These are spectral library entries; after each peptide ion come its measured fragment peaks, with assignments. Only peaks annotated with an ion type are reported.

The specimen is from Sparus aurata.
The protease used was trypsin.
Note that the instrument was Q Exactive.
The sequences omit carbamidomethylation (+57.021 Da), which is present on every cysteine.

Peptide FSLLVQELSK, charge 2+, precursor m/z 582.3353
84.0447  7 [immonium E-H2O], 84.0811  14 [immonium K-NH3], 86.0967  100 [immonium L/I], 101.0710  5 [immonium Q], 102.0550  5 [immonium E], 120.0805  52 [immonium F], 129.1019  14 [y1-H2O], 130.0859  7 [y1-NH3]
147.1122  11 [y1], 173.1279  9 [internal SL-CO], 185.1642  9 [internal LV-CO], 199.1798  9 [internal LL-CO], 201.1225  12 [internal SL], 207.1120  12 [a2], 213.1588  5 [internal LV], 215.1380  5 [internal EL-CO]
217.0960  5 [b2-H2O], 227.1745  5 [internal LL], 234.1441  5 [y2], 235.1067  10 [b2], 243.1327  6 [internal EL], 330.1800  11 [b3-H2O], 347.2276  4 [y3], 604.3268  6 [y5]
703.3947  16 [y6], 816.4789  11 [y7], 929.5608  5 [y8]
P(correct): 99%